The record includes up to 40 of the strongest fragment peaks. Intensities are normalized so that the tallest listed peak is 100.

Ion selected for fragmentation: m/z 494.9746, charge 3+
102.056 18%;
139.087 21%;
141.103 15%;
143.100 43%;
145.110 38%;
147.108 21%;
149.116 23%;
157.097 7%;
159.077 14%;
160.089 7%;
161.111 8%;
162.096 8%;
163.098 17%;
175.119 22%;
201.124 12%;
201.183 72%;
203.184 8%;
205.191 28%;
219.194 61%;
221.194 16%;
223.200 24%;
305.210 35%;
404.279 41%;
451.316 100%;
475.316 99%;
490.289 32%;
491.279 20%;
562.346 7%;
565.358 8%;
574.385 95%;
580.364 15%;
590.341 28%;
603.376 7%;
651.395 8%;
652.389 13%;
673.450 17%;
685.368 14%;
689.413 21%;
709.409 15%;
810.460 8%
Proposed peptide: [+304.2054]-VAVVTGSNK[+304.2054]
Certainty: near certain
Other possibilities: nothing close
Chemical formula: C51[13C]14H115N17[15N]2O19
Precursor error: -0.5 ppm
Bonds covered: 8 of 8
Measured neutral mass: 1481.902 Da
Residues the ladder does not order: none
Assignments: 451.316: y1, 565.358: y2, 652.389: y3, 709.409: y4, 810.460: y5, 404.279: b1, 475.316: b2, 574.385: b3, 673.450: b4, 305.210: whole tag

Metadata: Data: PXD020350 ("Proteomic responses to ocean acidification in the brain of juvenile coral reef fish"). The sample originates from Acanthochromis polyacanthus. Digestion: trypsin. Instrument = Q Exactive HF.